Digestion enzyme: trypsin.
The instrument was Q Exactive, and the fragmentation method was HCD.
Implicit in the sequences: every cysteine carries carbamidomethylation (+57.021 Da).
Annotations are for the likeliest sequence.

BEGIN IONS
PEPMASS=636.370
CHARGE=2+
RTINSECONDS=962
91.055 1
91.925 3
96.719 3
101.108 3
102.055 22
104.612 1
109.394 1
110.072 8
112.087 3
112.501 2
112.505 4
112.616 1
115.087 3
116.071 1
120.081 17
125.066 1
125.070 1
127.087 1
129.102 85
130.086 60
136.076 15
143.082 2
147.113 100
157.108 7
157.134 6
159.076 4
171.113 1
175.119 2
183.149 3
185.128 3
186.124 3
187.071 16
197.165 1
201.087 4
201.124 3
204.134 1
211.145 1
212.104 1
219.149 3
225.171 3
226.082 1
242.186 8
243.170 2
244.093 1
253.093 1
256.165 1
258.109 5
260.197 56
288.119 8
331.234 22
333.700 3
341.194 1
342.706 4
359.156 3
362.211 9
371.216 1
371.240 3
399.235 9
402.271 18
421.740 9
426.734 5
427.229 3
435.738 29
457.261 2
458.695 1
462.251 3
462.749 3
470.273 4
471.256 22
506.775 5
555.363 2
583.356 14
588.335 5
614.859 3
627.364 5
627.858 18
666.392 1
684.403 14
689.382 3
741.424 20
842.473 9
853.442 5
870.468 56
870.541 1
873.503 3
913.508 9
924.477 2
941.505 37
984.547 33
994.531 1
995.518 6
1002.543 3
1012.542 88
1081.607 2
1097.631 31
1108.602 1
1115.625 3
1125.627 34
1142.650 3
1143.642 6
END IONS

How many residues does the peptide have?
Length: 12 residues.

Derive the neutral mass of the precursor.
In daltons, 1270.725, from (m/z − 1.00728) × 2.

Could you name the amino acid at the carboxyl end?
It is lysine (K).

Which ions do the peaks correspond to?
Imm-K (101.108); Imm-E (102.055); Imm-R-17 (112.087); internal AA-28 (115.087); y1-18 (129.102); y1-17 (130.086); internal AA (143.082); y1 (147.113); internal AL-28 (157.134); internal TG (159.076); internal AL (185.128); internal GE (187.071); internal EA (201.087); y2-18 (242.186); y2-17 (243.170); internal AAL (256.165); internal GEA (258.109); y2 (260.197); internal TGE (288.119); y3 (331.234); b6-18(2+) (333.700); b6(2+) (342.706); internal TGEA (359.156); b7-18(2+) (362.211); b7(2+) (371.216); a3 (371.240); b3 (399.235); y4 (402.271); b8-18(2+) (426.734); b8-17(2+) (427.229); b8(2+) (435.738); b9-18(2+) (462.251); b9-18(2+) isotope (462.749); b4 (470.273); b9(2+) (471.256); b10(2+) (506.775); a5 (555.363); b5 (583.356); y6 (588.335); precursor-18(2+) (627.364); precursor-17(2+) (627.858); b6-18 (666.392); b6 (684.403); y7 (689.382); b7 (741.424); a8 (842.473); b8-17 (853.442); b8 (870.468); y9 (873.503); a9 (913.508); b9-17 (924.477); b9 (941.505); a10 (984.547); b10-18 (994.531); b10-17 (995.518); y10 (1002.543); b10 (1012.542); a11 (1097.631); b11-17 (1108.602); y11 (1115.625); b11 (1125.627)

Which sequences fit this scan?
RIEALTGEAALK, probability 0.99

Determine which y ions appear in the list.
y1, y2, y3, y4, y6, y7, y9, y10 and y11.

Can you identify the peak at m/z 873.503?
m/z 873.503 is y9: the last 9 residues (ALTGEAALK), charge 1+.

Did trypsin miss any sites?
The sequence shows 1: after R1.

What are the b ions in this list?
b3, b4, b5, b6, b7, b8, b9, b10 and b11.